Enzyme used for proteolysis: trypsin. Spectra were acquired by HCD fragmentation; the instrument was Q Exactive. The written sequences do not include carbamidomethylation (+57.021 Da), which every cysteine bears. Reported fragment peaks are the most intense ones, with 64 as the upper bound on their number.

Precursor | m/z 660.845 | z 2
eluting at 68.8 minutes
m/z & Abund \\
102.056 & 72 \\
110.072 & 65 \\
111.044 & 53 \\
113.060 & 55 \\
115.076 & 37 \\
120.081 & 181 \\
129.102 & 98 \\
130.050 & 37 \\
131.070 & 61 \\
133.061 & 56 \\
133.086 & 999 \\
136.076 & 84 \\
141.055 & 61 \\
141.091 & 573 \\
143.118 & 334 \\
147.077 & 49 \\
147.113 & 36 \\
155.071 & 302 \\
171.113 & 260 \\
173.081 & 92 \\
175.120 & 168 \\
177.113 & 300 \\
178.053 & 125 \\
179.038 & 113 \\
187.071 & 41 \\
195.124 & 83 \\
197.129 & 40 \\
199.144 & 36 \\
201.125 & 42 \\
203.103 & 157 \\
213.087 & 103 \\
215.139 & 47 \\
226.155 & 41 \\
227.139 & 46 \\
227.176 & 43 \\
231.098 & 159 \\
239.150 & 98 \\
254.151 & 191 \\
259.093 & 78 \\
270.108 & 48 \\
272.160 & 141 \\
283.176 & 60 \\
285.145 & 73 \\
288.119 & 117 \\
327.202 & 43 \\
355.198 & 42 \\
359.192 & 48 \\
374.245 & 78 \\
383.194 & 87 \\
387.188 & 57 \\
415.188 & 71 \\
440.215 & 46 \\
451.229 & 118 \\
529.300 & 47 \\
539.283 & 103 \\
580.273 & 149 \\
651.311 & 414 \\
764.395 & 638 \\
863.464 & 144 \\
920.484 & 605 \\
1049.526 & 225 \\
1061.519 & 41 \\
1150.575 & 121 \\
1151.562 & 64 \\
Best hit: GLTEGVLAEFER (confident)
Modified residues: none; Molecular formula: C58H93N15O20; Calculated monoisotopic mass: 1319.6721 Da; Intensity explained: 53%; Backbone bonds with an ion: 9 of 11; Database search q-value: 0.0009; Order not shown by the fragments: G1-L2, F10-E11
Annotated peaks:
* 175.120 = y1
* 451.229 = y3
* 580.273 = y4
* 651.311 = y5
* 764.395 = y6
* 863.464 = y7
* 920.484 = y8
* 1049.526 = y9
* 1150.575 = y10
* 171.113 = b2
* 272.160 = b3
* 254.151 = b3-18
* 383.194 = b4-18
* 440.215 = b5-18
* 539.283 = b6-18
* 143.118 = a2
* 187.071 = internal-EG
* 197.129 = internal-LT-18
* 203.103 = internal-TE-28
* 213.087 = internal-TE-18
* 215.139 = internal-LT
* 231.098 = internal-TE
* 270.108 = internal-TEG-18
* 288.119 = internal-TEG
* 387.188 = internal-TEGV
* 102.056 = imm. E
* 120.081 = imm. F